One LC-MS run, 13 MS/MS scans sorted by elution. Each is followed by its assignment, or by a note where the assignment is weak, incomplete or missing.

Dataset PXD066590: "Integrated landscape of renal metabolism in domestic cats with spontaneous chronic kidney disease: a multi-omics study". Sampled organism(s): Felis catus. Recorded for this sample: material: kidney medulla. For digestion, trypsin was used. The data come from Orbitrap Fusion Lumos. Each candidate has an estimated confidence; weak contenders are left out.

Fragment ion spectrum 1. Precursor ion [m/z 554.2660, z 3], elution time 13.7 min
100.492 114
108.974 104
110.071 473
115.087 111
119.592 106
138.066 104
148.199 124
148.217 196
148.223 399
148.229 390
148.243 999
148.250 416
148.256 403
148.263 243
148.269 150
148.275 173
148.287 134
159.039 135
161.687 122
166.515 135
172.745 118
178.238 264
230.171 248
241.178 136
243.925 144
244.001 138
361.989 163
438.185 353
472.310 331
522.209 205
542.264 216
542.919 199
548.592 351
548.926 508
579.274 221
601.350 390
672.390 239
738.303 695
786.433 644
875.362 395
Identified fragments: 738.303 [y6] | 875.362 [y7] | 438.185 [y7++] | 472.310 [b2] | 601.350 [b3] | 672.390 [b4] | 786.433 [b5] | 542.264 [b7++] | 522.209 [y9-NH3++] | 548.592 [prec-NH3+++] | 110.071 [immonium H] | 230.171 [cleaved tag] | 548.926 [prec-NH3+++ M+1]
First choice: K(tmt)NEANHC(cam)VC(cam)GSR
Confidence: 0.85
Alternatives: anything else - 0.15

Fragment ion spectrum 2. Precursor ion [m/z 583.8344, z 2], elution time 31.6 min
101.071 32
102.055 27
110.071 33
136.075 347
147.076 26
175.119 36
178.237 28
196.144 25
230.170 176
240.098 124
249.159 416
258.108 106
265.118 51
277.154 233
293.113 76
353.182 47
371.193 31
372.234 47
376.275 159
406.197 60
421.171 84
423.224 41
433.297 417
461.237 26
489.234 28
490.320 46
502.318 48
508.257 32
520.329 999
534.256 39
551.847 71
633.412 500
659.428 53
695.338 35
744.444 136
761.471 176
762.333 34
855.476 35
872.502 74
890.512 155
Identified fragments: 376.275 [y1] | 433.297 [y2] | 520.329 [y3] | 633.412 [y4] | 761.471 [y5] | 890.512 [y6] | 277.154 [b2] | 406.197 [b3] | 534.256 [b4] | 502.318 [y3-H2O] | 744.444 [y5-NH3] | 372.234 [y5-H2O++] | 872.502 [y6-H2O] | 249.159 [a2] | 240.098 [internal EQ-H2O] | 258.108 [internal EQ] | 265.118 [internal YE-CO] | 293.113 [internal YE] | 353.182 [internal EQL-H2O] | 371.193 [internal EQL] | 421.171 [internal YEQ] | 101.071 [immonium Q] | 102.055 [immonium E] | 136.075 [immonium Y] | 230.170 [cleaved tag]
First choice: LYEQLSGK(tmt)
Confidence: 0.99

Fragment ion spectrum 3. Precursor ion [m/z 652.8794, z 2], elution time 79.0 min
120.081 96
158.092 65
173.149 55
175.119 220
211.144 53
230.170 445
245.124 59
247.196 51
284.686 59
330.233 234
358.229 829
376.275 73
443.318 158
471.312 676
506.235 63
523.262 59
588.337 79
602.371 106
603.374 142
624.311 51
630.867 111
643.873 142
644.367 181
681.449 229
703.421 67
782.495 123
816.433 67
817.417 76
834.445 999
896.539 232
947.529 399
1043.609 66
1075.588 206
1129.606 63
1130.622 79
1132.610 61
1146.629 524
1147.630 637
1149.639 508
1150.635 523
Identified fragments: 175.119 [y1] | 523.262 [y4] | 624.311 [y5] | 834.445 [y7] | 947.529 [y8] | 358.229 [b1] | 471.312 [b2] | 681.449 [b4] | 782.495 [b5] | 896.539 [b6] | 1043.609 [b7] | 158.092 [y1-NH3] | 245.124 [y2-NH3] | 506.235 [y4-NH3] | 816.433 [y7-H2O] | 817.417 [y7-NH3] | 330.233 [a1] | 443.318 [a2] | 643.873 [prec-H2O++] | 644.367 [prec-NH3++] | 211.144 [internal LP] | 120.081 [immonium F] | 230.170 [cleaved tag]
First choice: (tmt)-QLPITNFSR
Confidence: 0.99

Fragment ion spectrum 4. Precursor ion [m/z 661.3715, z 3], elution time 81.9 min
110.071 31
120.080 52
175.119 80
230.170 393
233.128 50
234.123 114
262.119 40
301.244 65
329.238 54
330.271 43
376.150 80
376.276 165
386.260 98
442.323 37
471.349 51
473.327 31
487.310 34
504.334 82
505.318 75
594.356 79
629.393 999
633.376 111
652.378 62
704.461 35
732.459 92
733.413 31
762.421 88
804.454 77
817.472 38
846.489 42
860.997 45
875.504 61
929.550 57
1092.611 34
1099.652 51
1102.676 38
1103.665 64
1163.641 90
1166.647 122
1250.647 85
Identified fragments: 376.276 [y1] | 504.334 [y2] | 633.376 [y3] | 762.421 [y4] | 875.504 [y5] | 1250.647 [y8] | 804.454 [y9++] | 860.997 [y10++] | 262.119 [b2] | 732.459 [b4] | 487.310 [y2-NH3] | 234.123 [a2] | 704.461 [a4] | 376.150 [internal PYD] | 120.080 [immonium F] | 230.170 [cleaved tag]
First choice: NFLK(tmt)PYDLEEQK(tmt)
Confidence: 0.99

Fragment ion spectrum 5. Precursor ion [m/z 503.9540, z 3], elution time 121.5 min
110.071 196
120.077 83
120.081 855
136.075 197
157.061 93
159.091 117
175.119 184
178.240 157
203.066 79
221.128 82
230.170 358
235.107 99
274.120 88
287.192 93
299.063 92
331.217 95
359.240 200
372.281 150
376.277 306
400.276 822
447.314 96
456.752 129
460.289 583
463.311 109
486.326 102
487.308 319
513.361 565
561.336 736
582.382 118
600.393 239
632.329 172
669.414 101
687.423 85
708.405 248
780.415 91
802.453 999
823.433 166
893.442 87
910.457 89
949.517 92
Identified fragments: 175.119 [y1] | 359.240 [y3] | 460.289 [y4] | 561.336 [y5] | 708.405 [y6] | 823.433 [y7] | 910.457 [y8] | 287.192 [b1] | 400.276 [b2] | 513.361 [b3] | 600.393 [b4] | 687.423 [b5] | 802.453 [b6] | 949.517 [b7] | 893.442 [y8-NH3] | 582.382 [b4-H2O] | 669.414 [b5-H2O] | 372.281 [a2] | 203.066 [internal SD] | 120.081 [immonium F] | 230.170 [cleaved tag]
First choice: (tmt)-GLISSDFTTALR
Confidence: 0.99

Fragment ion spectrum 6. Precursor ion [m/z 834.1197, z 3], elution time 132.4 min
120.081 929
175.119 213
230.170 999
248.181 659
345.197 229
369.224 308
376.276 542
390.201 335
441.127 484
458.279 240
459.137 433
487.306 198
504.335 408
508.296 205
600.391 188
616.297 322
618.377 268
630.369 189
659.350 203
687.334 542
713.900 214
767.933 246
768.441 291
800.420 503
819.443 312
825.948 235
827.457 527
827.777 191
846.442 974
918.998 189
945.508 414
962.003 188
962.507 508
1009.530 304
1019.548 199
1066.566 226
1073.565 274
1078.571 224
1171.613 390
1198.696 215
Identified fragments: 175.119 [y1] | 369.224 [y3] | 827.457 [y14++] | 345.197 [b1] | 458.279 [b2] | 630.369 [b4] | 846.442 [b6] | 945.508 [b7] | 1073.565 [b8] | 508.296 [y4-NH3] | 962.003 [y17-H2O++] | 962.507 [y17-NH3++] | 827.777 [prec-H2O+++] | 230.170 [cleaved tag]
First choice: (tmt)-DLTATDVQSETALLTWRPPR via the M+1 peak
Confidence: 0.90

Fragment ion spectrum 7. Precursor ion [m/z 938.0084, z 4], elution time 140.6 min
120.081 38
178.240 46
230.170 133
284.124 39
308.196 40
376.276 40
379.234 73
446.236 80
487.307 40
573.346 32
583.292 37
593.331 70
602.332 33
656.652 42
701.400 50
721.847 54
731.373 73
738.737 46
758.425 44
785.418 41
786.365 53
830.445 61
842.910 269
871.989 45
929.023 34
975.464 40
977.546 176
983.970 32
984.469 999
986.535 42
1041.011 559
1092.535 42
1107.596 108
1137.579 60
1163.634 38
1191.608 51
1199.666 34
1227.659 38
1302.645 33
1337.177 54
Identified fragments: 446.236 [y4] | 583.292 [y5] | 977.546 [y9] | 1137.579 [y10] | 758.425 [b5] | 986.535 [b7] | 871.989 [b12++] | 1163.634 [b18++] | 230.170 [cleaved tag]
First choice: (tmt)-ASLQELDLGDNK(tmt)LGDQGIATLC(cam)PALLHPSSR via the M+1 peak
Confidence: 0.90

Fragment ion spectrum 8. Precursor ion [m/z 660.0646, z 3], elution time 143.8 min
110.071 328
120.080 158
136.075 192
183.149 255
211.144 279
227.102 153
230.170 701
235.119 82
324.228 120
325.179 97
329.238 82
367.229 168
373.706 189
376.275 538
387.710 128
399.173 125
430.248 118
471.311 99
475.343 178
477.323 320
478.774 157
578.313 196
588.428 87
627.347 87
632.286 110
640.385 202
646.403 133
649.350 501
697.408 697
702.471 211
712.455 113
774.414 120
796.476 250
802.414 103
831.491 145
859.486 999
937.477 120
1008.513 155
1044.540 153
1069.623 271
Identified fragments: 376.275 [y1] | 477.323 [y2] | 640.385 [y3] | 697.408 [y4] | 796.476 [y5] | 578.313 [b3] | 649.350 [b4] | 859.486 [b6] | 1069.623 [b8] | 831.491 [a6] | 183.149 [internal PL-CO] | 211.144 [internal PL] | 324.228 [internal LPL] | 136.075 [immonium Y] | 230.170 [cleaved tag]
First choice: (tmt)-YGQAPLPLLVGYTK(tmt)
Confidence: 0.99

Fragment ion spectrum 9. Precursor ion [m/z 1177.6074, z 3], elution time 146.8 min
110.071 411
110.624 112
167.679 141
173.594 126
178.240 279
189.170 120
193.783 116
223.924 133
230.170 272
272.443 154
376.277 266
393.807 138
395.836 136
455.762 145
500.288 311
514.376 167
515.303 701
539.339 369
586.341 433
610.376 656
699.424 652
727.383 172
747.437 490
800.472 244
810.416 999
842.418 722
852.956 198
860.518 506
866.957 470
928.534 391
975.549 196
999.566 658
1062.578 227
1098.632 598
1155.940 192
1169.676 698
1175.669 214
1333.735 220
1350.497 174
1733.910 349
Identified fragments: 376.277 [y1] | 539.339 [y2] | 610.376 [y3] | 747.437 [y4] | 860.518 [y5] | 975.549 [y6] | 1062.578 [y7] | 1175.669 [y8] | 1333.735 [y10] | 1733.910 [y14] | 515.303 [b3] | 586.341 [b4] | 699.424 [b5] | 800.472 [b6] | 928.534 [b7] | 999.566 [b8] | 1098.632 [b9] | 1169.676 [b10] | 727.383 [b12++] | 842.418 [b14++] | 810.416 [y13-NH3++] | 1155.940 [prec-CH4SO+++] | 110.071 [immonium H] | 230.170 [cleaved tag]
First choice: (tmt)-VADALTQAVAHM(ox)DDLPTAMSALSDLHAYK(tmt) via the M+1 peak
Confidence: 0.99

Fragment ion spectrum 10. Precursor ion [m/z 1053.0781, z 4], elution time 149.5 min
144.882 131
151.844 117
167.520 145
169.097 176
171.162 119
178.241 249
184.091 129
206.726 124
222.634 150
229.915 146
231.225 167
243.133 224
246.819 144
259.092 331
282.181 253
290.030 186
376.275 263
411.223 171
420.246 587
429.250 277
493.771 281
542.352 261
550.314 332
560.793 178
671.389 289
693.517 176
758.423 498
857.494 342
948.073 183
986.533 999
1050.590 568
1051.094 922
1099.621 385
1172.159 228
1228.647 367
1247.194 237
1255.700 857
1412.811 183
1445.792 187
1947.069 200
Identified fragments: 376.275 [y1] | 1445.792 [y8] | 1050.590 [y14++] | 1255.700 [y18++] | 542.352 [b4] | 671.389 [b5] | 758.423 [b6] | 857.494 [b7] | 986.533 [b8] | 1099.621 [b9] | 1228.647 [b10] | 1247.194 [y18-NH3++] | 169.097 [internal PA] | 243.133 [internal EL] | 259.092 [internal EE] | 282.181 [internal IPA] | 411.223 [internal PALE] | 1051.094 [y14++ M+1]
First choice: (tmt)-AAAVESVELEEEVIPALEPTETLLSEK(tmt)EMHVK(tmt) via the M+1 peak
Confidence: 0.90

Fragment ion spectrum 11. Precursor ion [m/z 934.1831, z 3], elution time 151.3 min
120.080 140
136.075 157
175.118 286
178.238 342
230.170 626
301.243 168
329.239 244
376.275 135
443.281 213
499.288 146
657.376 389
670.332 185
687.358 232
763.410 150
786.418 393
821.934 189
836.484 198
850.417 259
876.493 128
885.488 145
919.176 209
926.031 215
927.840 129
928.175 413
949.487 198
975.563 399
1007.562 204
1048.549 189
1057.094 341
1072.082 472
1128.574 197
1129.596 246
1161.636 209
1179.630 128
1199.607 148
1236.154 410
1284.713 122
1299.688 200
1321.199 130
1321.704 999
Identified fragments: 175.118 [y1] | 687.358 [y5] | 850.417 [y6] | 949.487 [y7] | 1048.549 [y8] | 1161.636 [y9] | 836.484 [y14++] | 1007.562 [y18++] | 1072.082 [y19++] | 1129.596 [y20++] | 1236.154 [y22++] | 329.239 [b1] | 443.281 [b2] | 657.376 [b4] | 786.418 [b5] | 885.488 [b6] | 1128.574 [b9] | 1199.607 [b10] | 763.410 [b13++] | 876.493 [b15++] | 926.031 [b16++] | 975.563 [b17++] | 1057.094 [b18++] | 670.332 [y5-NH3] | 301.243 [a1] | 927.840 [prec-H2O+++] | 928.175 [prec-NH3+++] | 136.075 [immonium Y] | 230.170 [cleaved tag]
First choice: (tmt)-VNVDEVGGEALGRLLVVYPWTQR via the M+1 peak
Confidence: 0.99

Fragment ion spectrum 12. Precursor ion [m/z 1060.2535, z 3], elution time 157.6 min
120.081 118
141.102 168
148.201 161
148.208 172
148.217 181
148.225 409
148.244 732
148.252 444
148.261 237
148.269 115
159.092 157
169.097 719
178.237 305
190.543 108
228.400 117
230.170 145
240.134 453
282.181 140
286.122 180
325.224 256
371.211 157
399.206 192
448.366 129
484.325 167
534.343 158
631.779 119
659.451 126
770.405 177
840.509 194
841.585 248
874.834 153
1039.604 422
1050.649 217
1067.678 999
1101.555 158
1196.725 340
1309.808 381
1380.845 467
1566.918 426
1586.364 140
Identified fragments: 484.325 [y4] | 841.585 [y5] | 1067.678 [y7] | 534.343 [y7++] | 1196.725 [y8] | 1309.808 [y9] | 1380.845 [y10] | 1566.918 [y11] | 840.509 [y12++] | 1039.604 [y16++] | 169.097 [b2] | 240.134 [b3] | 1101.555 [b12] | 1050.649 [y7-NH3] | 141.102 [a2] | 282.181 [internal PAL] | 286.122 [internal PMG] | 371.211 [internal LWA] | 399.206 [internal PMGL] | 120.081 [immonium F] | 159.092 [immonium W] | 230.170 [cleaved tag]
First choice: APALGGSFTGLEPMGLLWALEPEK(tmt)PLVR
Confidence: 0.90

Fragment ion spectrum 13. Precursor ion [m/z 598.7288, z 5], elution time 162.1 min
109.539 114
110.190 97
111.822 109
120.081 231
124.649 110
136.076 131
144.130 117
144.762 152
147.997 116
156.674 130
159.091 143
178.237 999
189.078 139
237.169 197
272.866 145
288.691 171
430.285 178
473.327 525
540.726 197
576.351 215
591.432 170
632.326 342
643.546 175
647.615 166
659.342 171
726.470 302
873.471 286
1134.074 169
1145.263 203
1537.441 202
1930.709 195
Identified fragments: 473.327 [y2] | 237.169 [y2++] | 726.470 [y5] | 632.326 [b3] | 873.471 [b6] | 136.076 [immonium Y]
First choice: (tmt)-IC(cam)ELAGLADEVASVYQSNLPGVPK(tmt) via the M+1 peak
Confidence: 0.60
Alternatives: anything else - 0.40